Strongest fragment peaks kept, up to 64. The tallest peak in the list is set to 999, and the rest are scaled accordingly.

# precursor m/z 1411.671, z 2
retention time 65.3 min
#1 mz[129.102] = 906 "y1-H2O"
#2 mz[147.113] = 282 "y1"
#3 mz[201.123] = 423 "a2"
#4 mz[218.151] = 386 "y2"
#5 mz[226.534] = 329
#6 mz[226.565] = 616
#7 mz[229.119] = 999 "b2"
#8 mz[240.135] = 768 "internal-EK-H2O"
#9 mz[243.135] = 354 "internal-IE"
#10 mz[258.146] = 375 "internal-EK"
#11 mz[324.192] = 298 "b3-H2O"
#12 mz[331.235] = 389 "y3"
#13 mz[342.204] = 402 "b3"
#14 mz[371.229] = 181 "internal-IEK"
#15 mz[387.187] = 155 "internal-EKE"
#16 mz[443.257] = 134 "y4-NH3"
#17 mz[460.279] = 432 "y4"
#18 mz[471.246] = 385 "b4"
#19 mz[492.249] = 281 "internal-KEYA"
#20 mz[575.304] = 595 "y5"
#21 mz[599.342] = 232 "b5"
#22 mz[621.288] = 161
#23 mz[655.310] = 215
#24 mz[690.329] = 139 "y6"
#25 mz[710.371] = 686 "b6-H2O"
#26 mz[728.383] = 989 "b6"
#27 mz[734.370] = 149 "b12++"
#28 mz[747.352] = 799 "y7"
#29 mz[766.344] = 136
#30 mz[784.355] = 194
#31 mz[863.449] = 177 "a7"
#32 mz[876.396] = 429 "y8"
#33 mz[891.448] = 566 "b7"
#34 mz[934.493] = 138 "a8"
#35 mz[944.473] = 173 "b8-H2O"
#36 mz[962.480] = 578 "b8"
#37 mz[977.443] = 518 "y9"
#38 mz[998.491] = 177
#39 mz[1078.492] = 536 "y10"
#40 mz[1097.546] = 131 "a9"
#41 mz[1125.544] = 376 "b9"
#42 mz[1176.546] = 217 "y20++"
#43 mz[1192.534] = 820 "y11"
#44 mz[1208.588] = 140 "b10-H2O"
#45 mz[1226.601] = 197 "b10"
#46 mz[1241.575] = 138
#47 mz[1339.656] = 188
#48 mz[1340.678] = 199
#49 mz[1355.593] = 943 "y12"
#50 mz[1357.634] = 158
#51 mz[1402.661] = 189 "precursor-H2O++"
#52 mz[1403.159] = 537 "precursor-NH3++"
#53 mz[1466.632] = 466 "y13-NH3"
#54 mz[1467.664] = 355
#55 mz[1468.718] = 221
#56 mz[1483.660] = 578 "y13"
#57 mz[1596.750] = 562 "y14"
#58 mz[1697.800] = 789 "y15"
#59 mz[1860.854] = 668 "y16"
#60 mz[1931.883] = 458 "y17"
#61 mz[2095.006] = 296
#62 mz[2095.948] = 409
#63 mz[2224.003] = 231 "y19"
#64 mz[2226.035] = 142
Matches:
- EVIEKEYAYTLQYNTTEGDDELAK, 99%
Modified residues: none | Formula: C124H188N28O47 | Theoretical neutral mass: 2821.3182 Da | Share of listed intensity explained: 84% | Bond coverage: 22 of 23 | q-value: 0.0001 | Organism: Fervidobacterium pennivorans | Measured neutral mass: 2821.327 Da

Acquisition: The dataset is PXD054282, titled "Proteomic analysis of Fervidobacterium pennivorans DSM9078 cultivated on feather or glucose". The sample derives from Fervidobacterium pennivorans DSM 9078. Sample conditions: strain: DSM 9078; genome: CP003260. Peptides were generated by digestion with trypsin. Mass spectrometer: Orbitrap Exploris 480.